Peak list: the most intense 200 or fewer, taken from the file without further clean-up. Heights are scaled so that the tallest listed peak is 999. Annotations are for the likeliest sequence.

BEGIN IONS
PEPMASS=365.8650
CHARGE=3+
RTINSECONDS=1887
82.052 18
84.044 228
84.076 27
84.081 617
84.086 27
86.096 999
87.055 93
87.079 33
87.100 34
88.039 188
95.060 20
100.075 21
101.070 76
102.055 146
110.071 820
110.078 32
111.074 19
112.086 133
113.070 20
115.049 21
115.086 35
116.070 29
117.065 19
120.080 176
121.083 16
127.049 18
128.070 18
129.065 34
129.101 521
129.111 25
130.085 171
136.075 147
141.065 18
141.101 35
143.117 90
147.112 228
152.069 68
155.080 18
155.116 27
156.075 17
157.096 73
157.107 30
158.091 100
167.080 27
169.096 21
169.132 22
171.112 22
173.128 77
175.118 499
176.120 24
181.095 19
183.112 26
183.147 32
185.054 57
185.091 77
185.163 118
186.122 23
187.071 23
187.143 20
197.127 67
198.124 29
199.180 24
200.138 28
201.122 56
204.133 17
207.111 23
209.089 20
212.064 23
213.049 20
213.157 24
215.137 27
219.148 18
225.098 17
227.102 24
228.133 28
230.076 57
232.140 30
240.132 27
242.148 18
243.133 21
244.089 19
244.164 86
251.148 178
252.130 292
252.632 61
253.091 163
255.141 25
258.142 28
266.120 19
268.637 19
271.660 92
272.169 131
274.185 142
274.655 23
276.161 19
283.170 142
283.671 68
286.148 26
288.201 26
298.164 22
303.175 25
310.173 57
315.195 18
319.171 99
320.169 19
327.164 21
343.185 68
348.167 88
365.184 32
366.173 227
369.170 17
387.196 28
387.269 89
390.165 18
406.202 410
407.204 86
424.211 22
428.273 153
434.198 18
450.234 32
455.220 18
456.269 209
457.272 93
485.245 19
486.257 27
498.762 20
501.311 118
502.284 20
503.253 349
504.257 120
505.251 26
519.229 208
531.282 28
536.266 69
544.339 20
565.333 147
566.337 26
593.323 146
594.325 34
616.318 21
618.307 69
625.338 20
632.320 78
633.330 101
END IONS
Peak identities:
175.118  y1 +R
232.140  y2 +G
319.171  y3 +S
406.202  y4 +S
503.253  y5 +P
252.130  y5²⁺
343.185  b2 +RW
456.269  b3 +I
593.323  b4 +H
157.107  y1-H2O
158.091  y1-NH3
485.245  y5-H2O
424.211  b7-NH3²⁺
129.111  a1
315.195  a2
428.273  a3
565.333  a4
86.096  imm(L/I)
110.071  imm(H)
112.086  imm(R-NH3)
87.100  imm(L/I) iso1
111.074  imm(H) iso1
176.120  y1 iso1
252.632  y5²⁺ iso1
407.204  y4 iso1
457.272  b3 iso1
504.257  y5 iso1
566.337  a4 iso1
594.325  b4 iso1
Best match: RWIHPSSGR
Reliability: almost certain, 99%
Close rivals: none
Molecular formula: C48H74N18O12
Precursor mass error: -0.2 ppm
Protein match: Adenylate kinase 4, mitochondrial (Ak4, Q9WUR9)
Protein positions: 126-134

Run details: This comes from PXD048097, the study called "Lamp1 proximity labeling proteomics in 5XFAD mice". Taxon: Mus musculus. Proteins were cut into peptides with trypsin. Tandem mass spectra were obtained on Q Exactive by means of HCD fragmentation.